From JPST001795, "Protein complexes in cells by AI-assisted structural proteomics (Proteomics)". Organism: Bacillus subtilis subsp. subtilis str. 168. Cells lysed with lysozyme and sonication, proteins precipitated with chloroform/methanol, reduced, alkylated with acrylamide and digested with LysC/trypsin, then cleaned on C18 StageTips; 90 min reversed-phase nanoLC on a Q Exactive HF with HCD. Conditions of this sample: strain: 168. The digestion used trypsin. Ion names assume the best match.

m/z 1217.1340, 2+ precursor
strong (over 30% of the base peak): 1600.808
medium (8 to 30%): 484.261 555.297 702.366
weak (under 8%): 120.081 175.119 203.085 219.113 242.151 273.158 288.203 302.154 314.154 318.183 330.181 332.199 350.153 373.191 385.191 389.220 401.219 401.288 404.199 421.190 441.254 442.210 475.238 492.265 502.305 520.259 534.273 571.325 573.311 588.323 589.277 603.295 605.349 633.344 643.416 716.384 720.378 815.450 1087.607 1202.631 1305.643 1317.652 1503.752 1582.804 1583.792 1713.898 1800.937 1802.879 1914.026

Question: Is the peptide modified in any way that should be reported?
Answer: No, there is none to report.

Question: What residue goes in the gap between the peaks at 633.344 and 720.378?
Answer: Measured gap 87.034 versus residue mass 87.032: a match to serine (S).

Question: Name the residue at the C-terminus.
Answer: Arginine, written R.

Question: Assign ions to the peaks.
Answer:
175.119 → y_1 +R
288.203 → y_2 +I
401.288 → y_3 +I
643.416 → y_5 +EL
1087.607 → y_9
1202.631 → y_10 +D
1317.652 → y_11 +D
1503.752 → y_13 +SV
1600.808 → y_14 +P
1713.898 → y_15 +I
1800.937 → y_16 +S
1914.026 → y_17 +I
203.085 → b_2 +MA
302.154 → b_3 +V
373.191 → b_4 +A
520.259 → b_5 +F
633.344 → b_6 +I
720.378 → b_7 +S
1582.804 → y_14-H2O
1583.792 → y_14-NH3
702.366 → b_7-H2O
815.450 → b_8-H2O
492.265 → a_5
605.349 → a_6
219.113 → int. AF
242.151 → int. AVA
318.183 → int. VAF
332.199 → int. AFI
389.220 → int. AVAF
120.081 → Imm-F

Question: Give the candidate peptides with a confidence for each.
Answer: MAVAFISIPSVDDSELDELIIR (secure, 99%)

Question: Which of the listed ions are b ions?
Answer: b2, b3, b4, b5, b6 and b7.

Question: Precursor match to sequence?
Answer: Calculated m/z: 1217.1327; error: +1.1 ppm.